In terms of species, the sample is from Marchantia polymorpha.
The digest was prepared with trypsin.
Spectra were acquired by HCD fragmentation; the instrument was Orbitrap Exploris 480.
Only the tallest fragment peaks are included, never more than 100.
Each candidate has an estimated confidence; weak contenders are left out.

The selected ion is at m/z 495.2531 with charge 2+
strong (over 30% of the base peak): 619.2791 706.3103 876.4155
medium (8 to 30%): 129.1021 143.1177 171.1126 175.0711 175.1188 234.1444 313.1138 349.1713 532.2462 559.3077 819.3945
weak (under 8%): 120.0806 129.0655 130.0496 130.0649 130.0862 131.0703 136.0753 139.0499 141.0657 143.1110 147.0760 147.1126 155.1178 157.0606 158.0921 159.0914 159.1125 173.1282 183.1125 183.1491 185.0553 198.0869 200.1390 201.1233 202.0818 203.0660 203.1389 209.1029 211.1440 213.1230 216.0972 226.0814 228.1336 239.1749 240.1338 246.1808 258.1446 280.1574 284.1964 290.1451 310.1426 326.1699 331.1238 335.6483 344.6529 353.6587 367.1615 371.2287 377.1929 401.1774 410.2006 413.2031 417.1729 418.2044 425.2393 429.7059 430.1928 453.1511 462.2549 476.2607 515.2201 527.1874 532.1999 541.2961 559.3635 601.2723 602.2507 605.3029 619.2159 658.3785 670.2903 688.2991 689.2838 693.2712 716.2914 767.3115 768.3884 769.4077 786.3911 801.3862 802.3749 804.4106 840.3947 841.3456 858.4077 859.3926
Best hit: LGLSSNQDR - 99%
Observed mass: 988.492 Da
Peak labels:
143.1177	a2
147.0760	int. SS-CO
157.0606	int. SS-H2O
158.0921	y1-NH3
171.1126	b2
173.1282	int. LS-CO
175.0711	int. SS
175.1188	y1
183.1125	int. LS-H2O
201.1233	int. LS
202.0818	int. SN
240.1338	int. GLS-H2O
258.1446	int. GLS
284.1964	b3
290.1451	y2
310.1426	y5^2
344.6529	y6-H2O^2
353.6587	y6^2
371.2287	b4
401.1774	y3-NH3
410.2006	y7^2
417.1729	int. SSNQ
418.2044	y3
429.7059	y8-H2O^2
515.2201	y4-NH3
532.2462	y4
601.2723	y5-H2O
602.2507	y5-NH3
619.2791	y5
688.2991	y6-H2O
689.2838	y6-NH3
706.3103	y6
801.3862	y7-H2O
802.3749	y7-NH3
819.3945	y7
858.4077	y8-H2O
859.3926	y8-NH3
876.4155	y8
Likely co-fragmented peptide: DSQVPIDSK [z=2] - y1 147.1126, b2 203.0660, y2 234.1444, b3 331.1238, y3 349.1713, b4 430.1928, y4 462.2549, y5 559.3077, y6 658.3785